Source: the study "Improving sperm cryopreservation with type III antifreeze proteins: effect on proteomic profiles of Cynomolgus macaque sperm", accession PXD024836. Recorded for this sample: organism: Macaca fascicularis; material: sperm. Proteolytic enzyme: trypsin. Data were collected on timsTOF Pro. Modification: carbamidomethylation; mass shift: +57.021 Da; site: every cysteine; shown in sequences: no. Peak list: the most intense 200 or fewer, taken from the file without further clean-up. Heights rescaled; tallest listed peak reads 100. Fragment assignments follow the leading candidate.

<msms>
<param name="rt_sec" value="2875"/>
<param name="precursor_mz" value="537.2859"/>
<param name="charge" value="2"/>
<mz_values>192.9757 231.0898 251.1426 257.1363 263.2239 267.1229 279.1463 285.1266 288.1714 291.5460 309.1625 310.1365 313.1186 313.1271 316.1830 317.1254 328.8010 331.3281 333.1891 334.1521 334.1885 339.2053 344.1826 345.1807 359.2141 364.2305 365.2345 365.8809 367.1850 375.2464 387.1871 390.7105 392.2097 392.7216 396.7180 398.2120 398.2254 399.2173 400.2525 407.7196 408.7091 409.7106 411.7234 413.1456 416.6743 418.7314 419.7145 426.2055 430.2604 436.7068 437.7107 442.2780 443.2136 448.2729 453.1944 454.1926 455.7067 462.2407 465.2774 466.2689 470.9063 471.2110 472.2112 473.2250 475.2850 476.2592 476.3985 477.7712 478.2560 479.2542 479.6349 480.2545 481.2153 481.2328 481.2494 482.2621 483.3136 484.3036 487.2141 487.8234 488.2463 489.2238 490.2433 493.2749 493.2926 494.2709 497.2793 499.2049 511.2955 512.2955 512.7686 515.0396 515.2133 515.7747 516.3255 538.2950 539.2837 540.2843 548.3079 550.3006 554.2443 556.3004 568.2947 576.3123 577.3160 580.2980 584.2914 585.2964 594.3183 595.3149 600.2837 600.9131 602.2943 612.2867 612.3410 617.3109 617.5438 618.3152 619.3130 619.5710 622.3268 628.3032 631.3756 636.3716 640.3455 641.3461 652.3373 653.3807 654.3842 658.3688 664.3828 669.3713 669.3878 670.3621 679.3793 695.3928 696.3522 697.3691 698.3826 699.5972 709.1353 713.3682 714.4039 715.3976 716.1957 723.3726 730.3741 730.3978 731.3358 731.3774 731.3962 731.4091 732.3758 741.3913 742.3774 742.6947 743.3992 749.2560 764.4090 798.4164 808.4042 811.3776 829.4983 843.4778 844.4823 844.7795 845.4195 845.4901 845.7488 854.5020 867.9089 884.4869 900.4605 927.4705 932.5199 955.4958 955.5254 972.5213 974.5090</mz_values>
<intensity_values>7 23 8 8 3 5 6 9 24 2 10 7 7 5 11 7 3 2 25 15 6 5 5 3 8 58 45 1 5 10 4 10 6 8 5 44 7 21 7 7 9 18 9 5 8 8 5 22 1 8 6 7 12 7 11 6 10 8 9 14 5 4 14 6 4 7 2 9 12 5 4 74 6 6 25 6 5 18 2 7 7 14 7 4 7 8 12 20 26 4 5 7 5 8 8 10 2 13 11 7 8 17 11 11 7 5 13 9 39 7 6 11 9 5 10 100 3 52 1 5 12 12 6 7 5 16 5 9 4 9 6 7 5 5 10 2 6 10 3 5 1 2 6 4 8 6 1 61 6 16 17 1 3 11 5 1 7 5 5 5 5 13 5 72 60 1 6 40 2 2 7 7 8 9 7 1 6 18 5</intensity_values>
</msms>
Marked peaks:
| m/z | ion |
|---|---|
| 309.1625 | y4^2 |
| 316.1830 | a3 |
| 333.1891 | y2 |
| 344.1826 | b3 |
| 364.2305 | int IIH |
| 398.2120 | int IHF |
| 399.2173 | int IHF+i |
| 471.2110 | int HFW |
| 478.2560 | y7-17^2 |
| 480.2545 | y3 |
| 493.2749 | int EIIH |
| 511.2955 | int IIHF |
| 512.2955 | int IIHF+i |
| 576.3123 | b5-18 |
| 577.3160 | b5-18+i |
| 584.2914 | int IHFW |
| 585.2964 | int IHFW+i |
| 594.3183 | b5 |
| 600.2837 | y4-17 |
| 617.3109 | y4 |
| 618.3152 | y4+i |
| 619.3130 | y4+2i |
| 713.3682 | y5-17 |
| 723.3726 | b6-18 |
| 730.3978 | y5 |
| 731.3962 | y5+i |
| 741.3913 | b6 |
| 843.4778 | y6 |
| 844.4823 | y6+i |
| 845.4901 | y6+2i |
| 927.4705 | b7 |
| 955.4958 | y7-17 |
| 972.5213 | y7 |
Proposed peptides:
1. TEIIHFWK	confident
PTMs: none; Molecular formula: C53H76N12O12; Monoisotopic mass: 1072.5706 Da; Matched intensity: 43%; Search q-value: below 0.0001; Neutral mass: 1072.557 Da; Termini: one end was not made by the enzyme